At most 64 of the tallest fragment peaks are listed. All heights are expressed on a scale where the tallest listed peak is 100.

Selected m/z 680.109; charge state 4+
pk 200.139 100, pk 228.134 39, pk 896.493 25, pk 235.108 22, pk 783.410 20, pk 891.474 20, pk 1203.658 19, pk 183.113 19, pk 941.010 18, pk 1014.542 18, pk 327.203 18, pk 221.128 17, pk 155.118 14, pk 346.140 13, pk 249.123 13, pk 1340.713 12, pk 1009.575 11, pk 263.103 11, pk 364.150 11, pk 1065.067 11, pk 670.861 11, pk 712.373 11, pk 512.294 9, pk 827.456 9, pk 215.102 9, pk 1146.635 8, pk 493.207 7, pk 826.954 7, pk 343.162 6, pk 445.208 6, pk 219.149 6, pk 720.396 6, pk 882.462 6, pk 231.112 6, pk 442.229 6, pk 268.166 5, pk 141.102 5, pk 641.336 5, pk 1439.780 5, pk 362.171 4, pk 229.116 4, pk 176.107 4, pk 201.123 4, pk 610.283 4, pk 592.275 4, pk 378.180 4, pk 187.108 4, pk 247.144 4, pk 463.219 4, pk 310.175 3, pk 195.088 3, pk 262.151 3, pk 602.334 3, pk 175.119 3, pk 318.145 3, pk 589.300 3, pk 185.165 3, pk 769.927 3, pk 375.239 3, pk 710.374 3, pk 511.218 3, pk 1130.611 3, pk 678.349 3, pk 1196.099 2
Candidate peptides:
1. NLVDFTFVENVVHGHILAAEHLSR (99%)
Modified residues: none | Chemical formula: C123H189N35O35 | Share of listed intensity explained: 89% | Bond coverage: 22 of 23 | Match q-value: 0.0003 | Protein match: Sterol-4-alpha-carboxylate 3-dehydrogenase, decarboxylating (Nsdhl, Q5PPL3) | Location: 222-245
Matched peaks:
175.119: y1
183.113: LS-18 internal
187.108: VD-28 internal
195.088: HG internal
200.139: a2
201.123: LS internal
215.102: VD internal
219.149: FV-28 internal
221.128: FT-28 internal
228.134: b2
231.112: FT-18 internal
235.108: DF-28 internal
247.144: FV internal
249.123: FT internal
262.151: y2
263.103: DF internal
310.175: b3-17
327.203: b3
343.162: VEN internal
346.140: DFT-18 internal
362.171: VDF internal
364.150: DFT internal
375.239: y3
442.229: b4
463.219: VDFT internal
511.218: DFTF internal
512.294: y4
589.300: b5
602.334: y11^2
641.336: y5
670.861: y12^2
710.374: y19^3
712.373: y6
720.396: y13^2
769.927: y14^2
783.410: y7
826.954: y15^2
827.456: y15^2 isotope
882.462: y16-18^2
891.474: y16^2
896.493: y8
941.010: y17^2
1009.575: y9
1014.542: y18^2
1065.067: y19^2
1146.635: y10
1203.658: y11
1340.713: y12
1439.780: y13

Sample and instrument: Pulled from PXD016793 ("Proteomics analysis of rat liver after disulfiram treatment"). Source organism: Rattus norvegicus. Conditions of this sample: strain: Sprague-Dawley; material: liver; treatment: disulfiram; dose: 100 mg/kg body weight; medium: standard diet; time: 12 weeks. Protein cleavage by trypsin. Recorded with HCD fragmentation (instrument: Q Exactive).